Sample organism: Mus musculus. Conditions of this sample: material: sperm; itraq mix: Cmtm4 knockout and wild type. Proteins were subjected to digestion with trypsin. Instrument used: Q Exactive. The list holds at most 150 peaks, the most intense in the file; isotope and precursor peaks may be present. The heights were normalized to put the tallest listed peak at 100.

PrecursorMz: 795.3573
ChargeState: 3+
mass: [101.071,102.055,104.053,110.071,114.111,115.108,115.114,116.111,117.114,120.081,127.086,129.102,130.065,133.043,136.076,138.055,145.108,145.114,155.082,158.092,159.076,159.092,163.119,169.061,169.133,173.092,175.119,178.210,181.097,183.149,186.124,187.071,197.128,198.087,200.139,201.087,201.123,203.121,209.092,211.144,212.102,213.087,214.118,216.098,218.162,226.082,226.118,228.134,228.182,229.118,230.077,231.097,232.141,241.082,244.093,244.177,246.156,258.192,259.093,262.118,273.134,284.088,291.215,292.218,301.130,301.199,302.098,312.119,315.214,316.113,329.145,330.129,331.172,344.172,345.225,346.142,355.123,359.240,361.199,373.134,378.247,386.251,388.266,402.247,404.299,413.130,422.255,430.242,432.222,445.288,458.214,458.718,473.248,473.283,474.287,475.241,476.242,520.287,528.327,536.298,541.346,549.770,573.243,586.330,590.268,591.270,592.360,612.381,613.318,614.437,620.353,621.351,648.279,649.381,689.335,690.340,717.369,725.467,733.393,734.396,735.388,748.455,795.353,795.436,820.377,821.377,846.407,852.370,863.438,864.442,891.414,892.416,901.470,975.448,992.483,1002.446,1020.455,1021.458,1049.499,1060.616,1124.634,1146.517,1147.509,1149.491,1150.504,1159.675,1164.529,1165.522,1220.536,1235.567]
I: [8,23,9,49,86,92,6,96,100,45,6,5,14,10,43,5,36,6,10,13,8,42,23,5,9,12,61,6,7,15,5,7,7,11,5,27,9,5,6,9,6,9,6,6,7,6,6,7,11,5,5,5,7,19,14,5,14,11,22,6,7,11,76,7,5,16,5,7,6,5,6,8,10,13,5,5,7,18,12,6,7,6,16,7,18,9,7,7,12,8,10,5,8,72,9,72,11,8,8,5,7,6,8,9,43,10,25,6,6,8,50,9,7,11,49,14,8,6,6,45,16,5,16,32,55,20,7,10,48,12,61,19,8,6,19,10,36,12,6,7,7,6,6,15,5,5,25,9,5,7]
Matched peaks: y1 at 175.119; y2 at 361.199; y3 at 475.241; y4 at 590.268; y5 at 689.335; y6 at 820.377; y7 at 891.414; y8 at 1020.455; y9 at 1149.491; y10 at 1220.536; b1 at 246.156; b2 at 359.240; b3 at 473.283; b4 at 620.353; b5 at 734.396; b6 at 863.438; b7 at 992.483; b8 at 1049.499; b9 at 1164.529; b10 at 1235.567; y1-NH3 at 158.092; y2-NH3 at 344.172; y3-NH3 at 458.214; y4-NH3 at 573.243; y8-H2O at 1002.446; b5-NH3 at 717.369; b6-NH3 at 846.407; b7-NH3 at 975.448; b9-H2O at 1146.517; b9-NH3 at 1147.509; a1 at 218.162; a3 at 445.288; a4 at 592.360; parent+++ at 795.353; int(EG-CO) at 159.076; int(EG-H2O) at 169.061; int(AE-CO) at 173.092; int(EG) at 187.071; int(LN-CO) at 200.139; int(AE) at 201.087; int(NE-CO) at 216.098; int(NE-H2O) at 226.082; int(LN) at 228.134; int(DN) at 230.077; int(EE-CO) at 231.097; int(EE-H2O) at 241.082; int(NE) at 244.093; int(EE) at 259.093; int(NF) at 262.118; int(NW-CO) at 273.134; int(EGD-H2O) at 284.088; int(NW) at 301.130; int(EGD) at 302.098; int(AEE-H2O) at 312.119; int(EEG) at 316.113; int(VDN) at 329.145; int(AEE) at 330.129; int(MVD) at 346.142; int(NEE-H2O) at 355.123; int(NEE) at 373.134; E immonium at 102.055; M immonium at 104.053; F immonium at 120.081; W immonium at 159.092; whole tag at 145.108; reporter ion at 114.111; reporter ion at 115.108; reporter ion at 115.114; reporter ion at 116.111; reporter ion at 117.114; b3 13C at 474.287; y3 13C at 476.242; y4 13C at 591.270; b4 13C at 621.351; y5 13C at 690.340; y6 13C at 821.377; b6 13C at 864.442; y7 13C at 892.416; y8 13C at 1021.458; y9 13C at 1150.504
Best candidate: (+144.10)-TLNFNEEGDAEEAMVDNWR
Est. probability: 0.99
Modified residues: an iTRAQ 4-plex tag on the N-terminus | Mass error: -0.3 ppm | Cleavages seen: 18 of 18 | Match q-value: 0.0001 | Source protein: Carbonic anhydrase 2 (Ca2, P00920) | Position in protein: 227-245